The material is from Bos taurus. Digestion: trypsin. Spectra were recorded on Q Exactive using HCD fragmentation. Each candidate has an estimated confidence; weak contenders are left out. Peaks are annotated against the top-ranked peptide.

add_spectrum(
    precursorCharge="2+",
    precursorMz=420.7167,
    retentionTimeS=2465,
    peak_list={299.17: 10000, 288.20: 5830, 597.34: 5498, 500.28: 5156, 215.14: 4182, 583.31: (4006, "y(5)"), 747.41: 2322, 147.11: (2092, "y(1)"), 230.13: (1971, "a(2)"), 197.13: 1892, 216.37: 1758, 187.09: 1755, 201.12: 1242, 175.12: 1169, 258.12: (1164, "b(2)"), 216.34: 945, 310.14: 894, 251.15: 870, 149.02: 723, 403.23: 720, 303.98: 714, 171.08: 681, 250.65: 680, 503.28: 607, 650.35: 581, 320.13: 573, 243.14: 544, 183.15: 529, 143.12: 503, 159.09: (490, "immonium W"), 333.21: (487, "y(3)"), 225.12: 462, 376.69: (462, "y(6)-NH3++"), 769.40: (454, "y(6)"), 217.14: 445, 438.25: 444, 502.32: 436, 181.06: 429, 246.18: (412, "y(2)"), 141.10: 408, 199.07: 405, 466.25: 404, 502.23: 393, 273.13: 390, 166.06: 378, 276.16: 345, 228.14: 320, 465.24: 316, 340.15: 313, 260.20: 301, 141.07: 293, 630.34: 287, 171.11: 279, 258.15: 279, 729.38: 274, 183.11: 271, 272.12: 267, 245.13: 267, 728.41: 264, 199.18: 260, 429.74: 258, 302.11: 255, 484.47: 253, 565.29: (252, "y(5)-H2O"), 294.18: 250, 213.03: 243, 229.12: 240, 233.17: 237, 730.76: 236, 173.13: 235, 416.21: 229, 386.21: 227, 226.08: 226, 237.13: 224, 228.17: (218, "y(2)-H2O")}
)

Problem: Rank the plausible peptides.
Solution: AWYSSVK
Confidence: 0.95

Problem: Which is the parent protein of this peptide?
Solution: TBC1 domain family member 5 (TBC1D5, F1N3C5), residues 112 to 118.

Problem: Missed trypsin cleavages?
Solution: No missed sites.

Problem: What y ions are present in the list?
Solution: y1, y2, y3, y5 and y6.

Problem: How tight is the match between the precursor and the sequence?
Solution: With a calculated m/z of 420.7162, the error comes to +1.3 ppm.